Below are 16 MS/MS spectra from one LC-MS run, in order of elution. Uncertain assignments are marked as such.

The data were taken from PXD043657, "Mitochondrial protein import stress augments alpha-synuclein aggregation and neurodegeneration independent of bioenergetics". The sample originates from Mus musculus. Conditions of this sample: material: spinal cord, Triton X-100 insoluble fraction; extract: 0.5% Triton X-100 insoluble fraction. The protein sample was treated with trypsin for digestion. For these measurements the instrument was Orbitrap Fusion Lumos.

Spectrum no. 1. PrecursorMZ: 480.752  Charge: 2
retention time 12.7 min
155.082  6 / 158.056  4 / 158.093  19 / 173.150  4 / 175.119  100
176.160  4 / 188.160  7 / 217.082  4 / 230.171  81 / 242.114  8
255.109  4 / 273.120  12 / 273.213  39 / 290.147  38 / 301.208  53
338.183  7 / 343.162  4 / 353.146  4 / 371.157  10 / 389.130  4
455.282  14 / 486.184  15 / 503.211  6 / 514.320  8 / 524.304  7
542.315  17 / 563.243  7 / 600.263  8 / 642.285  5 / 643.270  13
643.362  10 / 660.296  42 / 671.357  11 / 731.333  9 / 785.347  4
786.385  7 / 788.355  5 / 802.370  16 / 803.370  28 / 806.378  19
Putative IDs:
1. [TMT6plex]-APGSEDR | high, 99%
Modifications: a TMT 6/10/11-plex tag on the N-terminus
Calculated monoisotopic mass: 959.4875 Da
Backbone bonds with an ion: 6 of 6
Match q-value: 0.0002
Organism: Mus musculus
Peak annotations: 155.082 internal-PG; 158.093 y1-NH3; 175.119 y1; 217.082 internal-SE; 230.171 cleaved tag; 242.114 internal-PGS; 273.120 y2-NH3; 273.213 a1; 290.147 y2; 301.208 b1; 371.157 internal-PGSE; 389.130 internal-GSED; 455.282 b3; 486.184 internal-PGSED; 514.320 a4; 524.304 b4-H2O; 542.315 b4; 563.243 y5; 642.285 y6-H2O; 643.270 y6-NH3; 643.362 a5; 660.296 y6; 671.357 b5; 786.385 b6

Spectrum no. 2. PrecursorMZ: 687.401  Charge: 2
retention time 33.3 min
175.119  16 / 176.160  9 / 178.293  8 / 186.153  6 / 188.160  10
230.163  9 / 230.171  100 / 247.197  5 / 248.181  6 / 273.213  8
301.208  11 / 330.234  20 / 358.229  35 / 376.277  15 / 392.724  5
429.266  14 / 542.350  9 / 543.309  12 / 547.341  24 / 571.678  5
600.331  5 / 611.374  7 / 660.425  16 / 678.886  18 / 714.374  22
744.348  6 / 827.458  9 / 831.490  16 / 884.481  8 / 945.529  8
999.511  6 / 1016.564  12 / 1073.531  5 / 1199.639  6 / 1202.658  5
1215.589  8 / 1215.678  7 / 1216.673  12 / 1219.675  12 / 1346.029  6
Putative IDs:
1. [TMT6plex]-QANGNLGNK[TMT6plex] | high, 99%
Modifications: a TMT 6/10/11-plex tag on the N-terminus and a TMT 6/10/11-plex tag on K9
Calculated monoisotopic mass: 1372.7829 Da
Backbone bonds with an ion: 8 of 8
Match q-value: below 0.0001
Organism: Mus musculus
Peak annotations: 230.171 cleaved tag; 330.234 a1; 358.229 b1; 376.277 y1; 429.266 b2; 543.309 b3; 547.341 y3; 600.331 b4; 660.425 y4; 678.886 parent-NH3 2+; 714.374 b5; 827.458 b6; 831.490 y6; 884.481 b7; 945.529 y7; 1016.564 y8

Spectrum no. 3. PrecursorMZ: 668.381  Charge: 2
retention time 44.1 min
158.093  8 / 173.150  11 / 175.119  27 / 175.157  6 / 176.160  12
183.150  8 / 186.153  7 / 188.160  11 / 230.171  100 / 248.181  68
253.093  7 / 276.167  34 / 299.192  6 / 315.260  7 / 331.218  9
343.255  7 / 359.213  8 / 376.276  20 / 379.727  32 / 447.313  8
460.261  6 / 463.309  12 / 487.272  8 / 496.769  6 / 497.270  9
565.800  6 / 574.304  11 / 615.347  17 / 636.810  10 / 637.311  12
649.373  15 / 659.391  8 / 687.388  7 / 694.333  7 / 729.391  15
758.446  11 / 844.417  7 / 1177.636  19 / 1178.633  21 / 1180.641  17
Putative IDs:
1. [TMT6plex]-TENLGESK[TMT6plex] | fairly high, 90%
Modifications: a TMT 6/10/11-plex tag on the N-terminus and a TMT 6/10/11-plex tag on K8
Calculated monoisotopic mass: 1334.7447 Da
Backbone bonds with an ion: 6 of 7
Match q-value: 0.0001
Organism: Mus musculus
Peak annotations: 230.171 cleaved tag; 331.218 b1; 376.276 y1; 460.261 b2; 463.309 y2; 574.304 b3; 649.373 y4; 659.391 a4; 687.388 b4

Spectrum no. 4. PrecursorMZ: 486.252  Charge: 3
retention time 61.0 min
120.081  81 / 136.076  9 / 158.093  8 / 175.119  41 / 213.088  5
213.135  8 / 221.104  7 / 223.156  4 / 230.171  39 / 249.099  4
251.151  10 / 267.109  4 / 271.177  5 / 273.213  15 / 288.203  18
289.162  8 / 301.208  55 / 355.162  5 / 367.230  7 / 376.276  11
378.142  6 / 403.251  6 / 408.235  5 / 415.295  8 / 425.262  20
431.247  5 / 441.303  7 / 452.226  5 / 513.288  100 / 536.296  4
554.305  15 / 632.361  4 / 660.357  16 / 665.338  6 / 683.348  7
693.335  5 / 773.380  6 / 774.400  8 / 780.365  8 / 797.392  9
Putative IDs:
1. [TMT6plex]-APDFNEEHLR | high, 99%
Modifications: a TMT 6/10/11-plex tag on the N-terminus
Calculated monoisotopic mass: 1455.7309 Da
Backbone bonds with an ion: 8 of 9
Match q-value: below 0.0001
Organism: Mus musculus
Peak annotations: 120.081 immonium F; 158.093 y1-NH3; 175.119 y1; 213.088 internal-PD; 213.135 y3 2+; 223.156 internal-HL-CO; 230.171 cleaved tag; 249.099 internal-EH-H2O; 251.151 internal-HL; 267.109 internal-EH; 271.177 y2-NH3; 273.213 a1; 288.203 y2; 301.208 b1; 408.235 y3-NH3; 425.262 y3; 513.288 b3; 536.296 y4-H2O; 554.305 y4; 632.361 a4; 660.357 b4; 665.338 y5-H2O; 683.348 y5; 774.400 b5; 780.365 y6-NH3; 797.392 y6

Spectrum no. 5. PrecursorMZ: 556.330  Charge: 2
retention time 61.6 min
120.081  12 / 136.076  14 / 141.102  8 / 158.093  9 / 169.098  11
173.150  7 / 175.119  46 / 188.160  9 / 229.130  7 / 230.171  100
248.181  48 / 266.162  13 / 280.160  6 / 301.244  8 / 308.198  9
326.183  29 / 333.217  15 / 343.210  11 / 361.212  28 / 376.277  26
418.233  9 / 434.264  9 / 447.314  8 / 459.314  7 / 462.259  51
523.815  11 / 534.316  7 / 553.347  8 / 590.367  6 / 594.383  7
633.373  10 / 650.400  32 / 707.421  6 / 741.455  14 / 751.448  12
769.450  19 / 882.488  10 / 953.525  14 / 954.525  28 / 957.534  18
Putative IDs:
1. [TMT6plex]-MTPPLPAR | high, 99%
Modifications: a TMT 6/10/11-plex tag on the N-terminus
Calculated monoisotopic mass: 1110.6422 Da
Backbone bonds with an ion: 5 of 7
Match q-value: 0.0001
Organism: Mus musculus
Peak annotations: 141.102 internal-PA-CO; 158.093 y1-NH3; 169.098 internal-PA; 175.119 y1; 229.130 y2-NH3; 230.171 cleaved tag; 308.198 internal-PPL; 326.183 y3-NH3; 333.217 a1; 343.210 y3; 361.212 b1; 434.264 a2; 462.259 b2; 553.347 y5; 633.373 y6-NH3; 650.400 y6; 741.455 a5; 751.448 y7; 769.450 b5

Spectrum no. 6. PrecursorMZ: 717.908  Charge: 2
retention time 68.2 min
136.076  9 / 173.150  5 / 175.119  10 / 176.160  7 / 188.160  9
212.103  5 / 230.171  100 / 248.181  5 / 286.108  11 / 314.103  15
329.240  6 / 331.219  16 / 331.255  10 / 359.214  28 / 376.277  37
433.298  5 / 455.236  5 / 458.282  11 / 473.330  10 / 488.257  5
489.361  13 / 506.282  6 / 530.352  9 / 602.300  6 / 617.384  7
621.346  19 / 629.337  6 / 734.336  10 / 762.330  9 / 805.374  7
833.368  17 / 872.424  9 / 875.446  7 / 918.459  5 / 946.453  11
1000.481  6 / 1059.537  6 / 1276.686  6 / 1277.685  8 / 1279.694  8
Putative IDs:
1. [TMT6plex]-EENC[Carbamidomethyl]AILK[TMT6plex] | high, 99%
Modifications: a TMT 6/10/11-plex tag on the N-terminus, carbamidomethylation on C4 and a TMT 6/10/11-plex tag on K8
Calculated monoisotopic mass: 1433.7954 Da
Backbone bonds with an ion: 7 of 7
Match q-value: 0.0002
Organism: Mus musculus
Peak annotations: 230.171 cleaved tag; 331.219 a1; 359.214 b1; 376.277 y1; 488.257 b2; 489.361 y2; 602.300 b3; 734.336 a4; 762.330 b4; 805.374 a5; 833.368 b5; 918.459 a6; 946.453 b6; 1059.537 b7

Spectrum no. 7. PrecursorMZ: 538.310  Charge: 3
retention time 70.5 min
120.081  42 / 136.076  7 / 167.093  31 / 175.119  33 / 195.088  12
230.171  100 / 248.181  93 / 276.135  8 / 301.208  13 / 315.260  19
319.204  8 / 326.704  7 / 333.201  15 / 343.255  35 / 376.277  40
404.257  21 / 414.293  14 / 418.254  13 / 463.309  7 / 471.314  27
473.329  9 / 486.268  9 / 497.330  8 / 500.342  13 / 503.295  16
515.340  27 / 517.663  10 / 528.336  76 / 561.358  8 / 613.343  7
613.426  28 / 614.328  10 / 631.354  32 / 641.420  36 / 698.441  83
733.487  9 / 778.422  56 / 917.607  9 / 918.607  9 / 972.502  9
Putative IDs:
1. [TMT6plex]-LQGLGHFQNTIR | high, 99%
Modifications: a TMT 6/10/11-plex tag on the N-terminus
Calculated monoisotopic mass: 1611.9048 Da
Backbone bonds with an ion: 9 of 11
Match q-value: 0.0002
Organism: Mus musculus
Peak annotations: 120.081 immonium F; 167.093 internal-GH-CO; 175.119 y1; 195.088 internal-GH; 230.171 cleaved tag; 276.135 internal-FQ; 315.260 a1; 343.255 b1; 418.254 b6 2+; 471.314 b2; 486.268 y4-NH3; 500.342 a3; 503.295 y4; 528.336 b3; 613.343 y5-H2O; 613.426 a4; 614.328 y5-NH3; 631.354 y5; 641.420 b4; 698.441 b5; 778.422 y6; 972.502 y8

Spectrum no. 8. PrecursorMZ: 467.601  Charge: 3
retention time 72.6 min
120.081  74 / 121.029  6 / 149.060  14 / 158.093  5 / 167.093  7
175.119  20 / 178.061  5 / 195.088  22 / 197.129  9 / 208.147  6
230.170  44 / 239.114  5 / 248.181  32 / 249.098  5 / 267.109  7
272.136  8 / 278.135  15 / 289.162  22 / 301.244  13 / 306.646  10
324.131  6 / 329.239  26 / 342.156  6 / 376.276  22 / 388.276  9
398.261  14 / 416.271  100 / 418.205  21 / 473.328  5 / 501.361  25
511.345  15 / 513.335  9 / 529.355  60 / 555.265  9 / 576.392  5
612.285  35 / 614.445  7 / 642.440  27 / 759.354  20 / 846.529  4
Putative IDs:
1. [TMT6plex]-VSILFGHENR | high, 99%
Modifications: a TMT 6/10/11-plex tag on the N-terminus
Calculated monoisotopic mass: 1399.7775 Da
Backbone bonds with an ion: 9 of 9
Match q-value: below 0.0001
Organism: Mus musculus
Peak annotations: 120.081 immonium F; 158.093 y1-NH3; 167.093 internal-GH-CO; 175.119 y1; 195.088 internal-GH; 230.170 cleaved tag; 239.114 internal-HE-CO; 249.098 internal-HE-H2O; 267.109 internal-HE; 272.136 y2-NH3; 278.135 y4 2+; 289.162 y2; 301.244 a1; 306.646 y5 2+; 324.131 internal-GHE; 329.239 b1; 342.156 internal-FGH; 388.276 a2; 398.261 b2-H2O; 416.271 b2; 418.205 y3; 501.361 a3; 511.345 b3-H2O; 529.355 b3; 555.265 y4; 612.285 y5; 614.445 a4; 642.440 b4; 759.354 y6; 846.529 b6

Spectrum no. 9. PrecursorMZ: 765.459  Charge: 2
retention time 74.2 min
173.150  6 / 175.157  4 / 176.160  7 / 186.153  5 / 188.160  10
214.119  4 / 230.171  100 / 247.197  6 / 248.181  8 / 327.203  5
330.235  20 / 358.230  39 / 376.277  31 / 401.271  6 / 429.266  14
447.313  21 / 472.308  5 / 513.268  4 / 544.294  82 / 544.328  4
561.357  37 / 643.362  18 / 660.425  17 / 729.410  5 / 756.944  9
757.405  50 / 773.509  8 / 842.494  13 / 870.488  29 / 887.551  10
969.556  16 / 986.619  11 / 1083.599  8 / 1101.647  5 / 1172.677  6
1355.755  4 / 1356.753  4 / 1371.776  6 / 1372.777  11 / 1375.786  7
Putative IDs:
1. [TMT6plex]-QADVNLVNAK[TMT6plex] | high, 99%
Modifications: a TMT 6/10/11-plex tag on the N-terminus and a TMT 6/10/11-plex tag on K10
Calculated monoisotopic mass: 1528.8979 Da
Backbone bonds with an ion: 9 of 9
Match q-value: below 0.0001
Organism: Mus musculus
Peak annotations: 214.119 internal-VN; 230.171 cleaved tag; 327.203 internal-VNL; 330.235 a1; 358.230 b1; 376.277 y1; 401.271 a2; 429.266 b2; 447.313 y2; 544.294 b3; 544.328 y3-NH3; 561.357 y3; 643.362 b4; 660.425 y4; 729.410 a5; 756.944 parent-NH3 2+; 757.405 b5; 773.509 y5; 842.494 a6; 870.488 b6; 887.551 y6; 969.556 b7; 986.619 y7; 1083.599 b8; 1101.647 y8; 1172.677 y9

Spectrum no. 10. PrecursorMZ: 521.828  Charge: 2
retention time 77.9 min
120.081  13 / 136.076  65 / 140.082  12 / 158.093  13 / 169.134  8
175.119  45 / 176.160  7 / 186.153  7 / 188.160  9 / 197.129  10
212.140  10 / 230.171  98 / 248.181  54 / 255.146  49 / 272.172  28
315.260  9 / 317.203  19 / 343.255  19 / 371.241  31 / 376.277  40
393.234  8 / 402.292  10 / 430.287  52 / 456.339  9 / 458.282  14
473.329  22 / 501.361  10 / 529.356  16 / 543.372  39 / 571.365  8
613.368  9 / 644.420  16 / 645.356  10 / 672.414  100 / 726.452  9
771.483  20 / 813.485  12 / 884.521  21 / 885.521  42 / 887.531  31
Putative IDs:
1. [TMT6plex]-SLLEVPR | high, 99%
Modifications: a TMT 6/10/11-plex tag on the N-terminus
Calculated monoisotopic mass: 1041.6385 Da
Backbone bonds with an ion: 6 of 6
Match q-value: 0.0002
Organism: Mus musculus
Peak annotations: 158.093 y1-NH3; 169.134 internal-VP-CO; 175.119 y1; 197.129 internal-VP; 230.171 cleaved tag; 255.146 y2-NH3; 272.172 y2; 317.203 b1; 371.241 y3; 402.292 a2; 430.287 b2; 543.372 b3; 613.368 y5; 644.420 a4; 672.414 b4; 726.452 y6; 771.483 b5

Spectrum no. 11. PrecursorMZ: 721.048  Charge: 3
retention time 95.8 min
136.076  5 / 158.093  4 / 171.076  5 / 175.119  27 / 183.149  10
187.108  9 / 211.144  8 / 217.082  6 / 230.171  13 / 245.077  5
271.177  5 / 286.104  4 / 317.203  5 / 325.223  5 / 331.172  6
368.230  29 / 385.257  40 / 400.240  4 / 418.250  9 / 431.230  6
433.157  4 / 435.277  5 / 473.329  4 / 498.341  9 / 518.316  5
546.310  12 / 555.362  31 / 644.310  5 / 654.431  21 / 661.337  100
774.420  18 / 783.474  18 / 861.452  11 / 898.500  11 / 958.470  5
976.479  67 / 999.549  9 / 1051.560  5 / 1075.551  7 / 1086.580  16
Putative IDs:
1. [TMT6plex]-STQDLSDVSTDEVGIPLR | high, 99%
Modifications: a TMT 6/10/11-plex tag on the N-terminus
Calculated monoisotopic mass: 2160.1113 Da
Backbone bonds with an ion: 16 of 17
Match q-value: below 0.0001
Organism: Mus musculus
Peak annotations: 158.093 y1-NH3; 175.119 y1; 183.149 internal-IP-CO; 187.108 internal-VS; 211.144 internal-IP; 217.082 internal-TD; 230.171 cleaved tag; 245.077 internal-DE; 271.177 y2-NH3; 317.203 b1; 368.230 y3-NH3; 385.257 y3; 400.240 b2-H2O; 418.250 b2; 433.157 internal-STDE; 498.341 y4; 518.316 a3; 546.310 b3; 555.362 y5; 644.310 b4-NH3; 654.431 y6; 661.337 b4; 774.420 b5; 783.474 y7; 861.452 b6; 898.500 y8; 958.470 b7-H2O; 976.479 b7; 999.549 y9; 1075.551 b8; 1086.580 y10

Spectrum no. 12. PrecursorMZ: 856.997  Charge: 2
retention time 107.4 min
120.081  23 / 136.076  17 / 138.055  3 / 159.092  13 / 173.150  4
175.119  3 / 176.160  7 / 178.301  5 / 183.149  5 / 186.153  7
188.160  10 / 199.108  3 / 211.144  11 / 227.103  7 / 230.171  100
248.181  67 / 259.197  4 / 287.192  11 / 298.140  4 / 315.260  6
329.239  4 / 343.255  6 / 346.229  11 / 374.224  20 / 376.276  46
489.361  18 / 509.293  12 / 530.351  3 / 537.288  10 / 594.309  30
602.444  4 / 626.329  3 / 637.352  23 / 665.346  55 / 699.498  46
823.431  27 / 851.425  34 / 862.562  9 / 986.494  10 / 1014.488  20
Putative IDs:
1. [TMT6plex]-GSYGAWYPLLK[TMT6plex] | high, 99%
Modifications: a TMT 6/10/11-plex tag on the N-terminus and a TMT 6/10/11-plex tag on K11
Calculated monoisotopic mass: 1711.9703 Da
Backbone bonds with an ion: 10 of 10
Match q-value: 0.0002
Organism: Mus musculus
Peak annotations: 136.076 immonium Y; 159.092 immonium W; 183.149 internal-PL-CO; 211.144 internal-PL; 230.171 cleaved tag; 259.197 a1; 287.192 b1; 346.229 a2; 374.224 b2; 376.276 y1; 489.361 y2; 509.293 a3; 537.288 b3; 594.309 b4; 602.444 y3; 637.352 a5; 665.346 b5; 699.498 y4; 823.431 a6; 851.425 b6; 862.562 y5; 986.494 a7; 1014.488 b7

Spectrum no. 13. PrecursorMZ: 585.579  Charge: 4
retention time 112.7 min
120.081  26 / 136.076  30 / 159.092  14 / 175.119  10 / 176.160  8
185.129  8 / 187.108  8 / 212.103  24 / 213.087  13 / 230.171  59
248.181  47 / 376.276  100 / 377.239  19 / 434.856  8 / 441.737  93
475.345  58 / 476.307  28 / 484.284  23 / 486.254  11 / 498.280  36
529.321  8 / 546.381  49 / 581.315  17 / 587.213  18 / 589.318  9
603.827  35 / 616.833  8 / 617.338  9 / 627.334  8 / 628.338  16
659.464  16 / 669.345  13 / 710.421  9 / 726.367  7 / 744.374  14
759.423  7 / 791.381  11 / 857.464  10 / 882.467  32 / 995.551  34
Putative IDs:
1. [TMT6plex]-FVPHGDIPNMEDVLAVK[TMT6plex] | high, 99%
Modifications: a TMT 6/10/11-plex tag on the N-terminus and a TMT 6/10/11-plex tag on K17
Calculated monoisotopic mass: 2338.2761 Da
Backbone bonds with an ion: 12 of 16
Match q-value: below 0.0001
Organism: Mus musculus
Peak annotations: 120.081 immonium F; 185.129 internal-LA; 212.103 internal-PN; 230.171 cleaved tag; 376.276 y1; 377.239 b1; 441.737 b6 2+; 475.345 y2; 476.307 b2; 498.280 b7 2+; 546.381 y3; 581.315 parent-NH3 4+; 587.213 internal-PNMED; 603.827 b9 2+; 659.464 y4; 669.345 b10 2+; 710.421 b4; 791.381 b12 2+; 882.467 b6; 995.551 b7

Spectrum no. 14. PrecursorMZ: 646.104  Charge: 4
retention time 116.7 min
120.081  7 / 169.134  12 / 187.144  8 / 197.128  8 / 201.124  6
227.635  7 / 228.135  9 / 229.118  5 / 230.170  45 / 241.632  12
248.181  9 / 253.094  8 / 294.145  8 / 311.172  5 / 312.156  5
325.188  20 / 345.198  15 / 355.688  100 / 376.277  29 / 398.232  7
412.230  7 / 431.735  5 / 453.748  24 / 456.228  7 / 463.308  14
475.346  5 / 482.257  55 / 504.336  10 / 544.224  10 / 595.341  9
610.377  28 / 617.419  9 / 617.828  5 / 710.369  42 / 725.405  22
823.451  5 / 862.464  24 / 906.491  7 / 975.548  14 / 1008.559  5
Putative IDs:
1. [TMT6plex]-DHIDITINPVQMLHDFSK[TMT6plex] | high, 99%
Modifications: a TMT 6/10/11-plex tag on the N-terminus and a TMT 6/10/11-plex tag on K18
Calculated monoisotopic mass: 2580.3776 Da
Backbone bonds with an ion: 12 of 17
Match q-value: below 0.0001
Organism: Mus musculus
Peak annotations: 120.081 immonium F; 169.134 internal-PV-CO; 197.128 internal-PV; 201.124 internal-ID-CO; 228.135 internal-IN; 229.118 internal-ID; 230.170 cleaved tag; 241.632 b2 2+; 253.094 internal-HD; 311.172 internal-NPV; 325.188 internal-INP; 345.198 b1; 355.688 b4 2+; 376.277 y1; 412.230 b5 2+; 431.735 y5 2+; 453.748 b6-H2O 2+; 456.228 internal-PVQM; 463.308 y2; 482.257 b2; 595.341 b3; 610.377 y3; 617.828 y8 2+; 710.369 b4; 725.405 y4; 823.451 b5; 862.464 y5; 906.491 b6-H2O; 975.548 y6

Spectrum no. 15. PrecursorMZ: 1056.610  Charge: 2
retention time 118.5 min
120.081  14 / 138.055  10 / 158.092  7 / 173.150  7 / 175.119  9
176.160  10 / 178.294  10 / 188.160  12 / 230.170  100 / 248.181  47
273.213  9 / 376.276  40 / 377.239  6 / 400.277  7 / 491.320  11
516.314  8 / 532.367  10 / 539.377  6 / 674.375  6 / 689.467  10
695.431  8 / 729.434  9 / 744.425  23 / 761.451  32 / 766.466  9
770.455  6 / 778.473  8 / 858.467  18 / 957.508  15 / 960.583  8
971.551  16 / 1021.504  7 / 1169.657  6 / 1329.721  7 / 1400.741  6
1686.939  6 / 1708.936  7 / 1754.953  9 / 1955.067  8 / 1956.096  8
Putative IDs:
1. [TMT6plex]-FRLDNLLNMAYGVK[TMT6plex] | fairly high, 90%
Modifications: a TMT 6/10/11-plex tag on the N-terminus and a TMT 6/10/11-plex tag on K14
Calculated monoisotopic mass: 2111.1967 Da
Backbone bonds with an ion: 6 of 13
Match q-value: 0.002
Peak annotations: 120.081 immonium F; 230.170 cleaved tag; 376.276 y1; 377.239 b1; 516.314 b2-NH3; 532.367 y3; 695.431 y4; 744.425 b4-NH3; 761.451 b4; 766.466 y5; 858.467 b5-NH3; 971.551 b6-NH3; 1329.721 b9-NH3

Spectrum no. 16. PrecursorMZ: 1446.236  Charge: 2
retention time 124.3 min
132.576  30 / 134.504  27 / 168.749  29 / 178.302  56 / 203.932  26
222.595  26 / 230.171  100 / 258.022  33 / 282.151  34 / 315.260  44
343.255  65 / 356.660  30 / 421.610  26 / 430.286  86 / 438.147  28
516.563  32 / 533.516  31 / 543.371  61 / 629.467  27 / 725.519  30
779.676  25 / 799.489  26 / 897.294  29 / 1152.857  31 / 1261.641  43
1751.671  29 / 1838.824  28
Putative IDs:
1. [TMT6plex]-LSLESEGANEGATAAPELSALEEAFR | low, 60%
Peak annotations: 230.171 cleaved tag; 315.260 a1; 343.255 b1; 430.286 b2; 543.371 b3; 1261.641 y11